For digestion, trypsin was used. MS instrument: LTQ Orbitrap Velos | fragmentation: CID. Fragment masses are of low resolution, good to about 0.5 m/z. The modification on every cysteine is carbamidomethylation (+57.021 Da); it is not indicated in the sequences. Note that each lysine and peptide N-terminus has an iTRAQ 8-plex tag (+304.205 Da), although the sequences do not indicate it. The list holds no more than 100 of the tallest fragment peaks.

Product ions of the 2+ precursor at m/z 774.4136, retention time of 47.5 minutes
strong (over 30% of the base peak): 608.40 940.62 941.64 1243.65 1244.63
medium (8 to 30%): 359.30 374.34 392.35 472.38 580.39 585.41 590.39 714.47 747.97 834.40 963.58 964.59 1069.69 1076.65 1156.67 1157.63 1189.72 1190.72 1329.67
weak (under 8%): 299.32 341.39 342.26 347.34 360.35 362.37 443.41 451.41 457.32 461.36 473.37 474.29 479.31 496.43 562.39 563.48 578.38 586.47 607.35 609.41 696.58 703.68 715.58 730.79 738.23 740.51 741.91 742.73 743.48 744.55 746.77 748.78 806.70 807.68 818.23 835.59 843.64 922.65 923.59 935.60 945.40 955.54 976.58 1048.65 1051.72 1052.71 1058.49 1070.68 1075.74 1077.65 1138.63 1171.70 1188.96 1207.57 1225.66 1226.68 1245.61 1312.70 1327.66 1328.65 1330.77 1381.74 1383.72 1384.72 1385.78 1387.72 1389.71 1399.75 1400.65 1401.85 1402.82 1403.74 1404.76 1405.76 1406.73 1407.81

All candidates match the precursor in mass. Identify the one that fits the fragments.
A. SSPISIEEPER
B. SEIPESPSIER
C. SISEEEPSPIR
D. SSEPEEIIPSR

It's D: SSEPEEIIPSR.

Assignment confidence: almost certain
Peaks accounted for:
ion	m/z
y3	359.30
y4	472.38
y5	585.41
y6	714.47
y7	843.64
y8	940.62
y9	1069.69
y10	1156.67
b1	392.35
b2	479.31
b3	608.40
b5	834.40
b6	963.58
b7	1076.65
b8	1189.72
y3-NH3	342.26
y6-H2O	696.58
y8-H2O	922.65
y9-H2O	1051.72
y10-H2O	1138.63
b2-H2O	461.36
b3-H2O	590.39
b8-H2O	1171.70
a2	451.41
a3	580.39
a7	1048.65
y3 isotope	360.35
y4 isotope	473.37
y5 isotope	586.47
b3 isotope	609.41
y6 isotope	715.58
b5 isotope	835.59
y8 isotope	941.64
b6 isotope	964.59
y9-H2O isotope	1052.71
y9 isotope	1070.68
b7 isotope	1077.65
y10 isotope	1157.63
b8 isotope	1190.72